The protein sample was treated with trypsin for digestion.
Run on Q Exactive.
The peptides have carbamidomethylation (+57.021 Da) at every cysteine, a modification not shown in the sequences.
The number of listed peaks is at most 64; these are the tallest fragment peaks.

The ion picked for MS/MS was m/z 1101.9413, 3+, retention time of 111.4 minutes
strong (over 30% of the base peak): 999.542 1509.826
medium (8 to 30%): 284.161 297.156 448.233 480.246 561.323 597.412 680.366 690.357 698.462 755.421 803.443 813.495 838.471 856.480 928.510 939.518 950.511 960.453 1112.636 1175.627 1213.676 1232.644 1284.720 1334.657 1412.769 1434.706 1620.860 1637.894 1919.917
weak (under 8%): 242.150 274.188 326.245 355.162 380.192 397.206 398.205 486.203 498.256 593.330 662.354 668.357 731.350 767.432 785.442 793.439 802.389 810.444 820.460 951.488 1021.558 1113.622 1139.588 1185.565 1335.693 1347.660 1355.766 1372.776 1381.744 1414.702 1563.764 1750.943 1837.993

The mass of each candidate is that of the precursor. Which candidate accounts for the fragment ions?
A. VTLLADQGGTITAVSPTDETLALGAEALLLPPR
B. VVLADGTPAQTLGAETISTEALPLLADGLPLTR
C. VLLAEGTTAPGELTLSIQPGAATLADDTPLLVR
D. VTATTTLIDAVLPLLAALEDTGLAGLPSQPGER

It is C, VLLAEGTTAPGELTLSIQPGAATLADDTPLLVR. Matches among the b and y ions: 0 for A, 1 for B, 20 for C and 0 for D.

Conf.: 99%
Explained peaks: 274.188 y2, 597.412 y5, 698.462 y6, 813.495 y7, 928.510 y8, 999.542 y9, 1112.636 y10, 1213.676 y11, 1284.720 y12, 1355.766 y13, 1412.769 y14, 1509.826 y15, 755.421 y15^2, 1637.894 y16, 1750.943 y17, 1837.993 y18, 326.245 b3, 785.442 b8, 856.480 b9, 1139.588 b12, 1620.860 y16-17, 810.444 y16-18^2, 767.432 b8-18, 838.471 b9-18, 1335.693 b14-18, 242.150 int(IQ), 297.156 int(PGAA), 355.162 int(APGE), 397.206 int(PGEL), 398.205 int(PGAAT), 498.256 int(PGELT)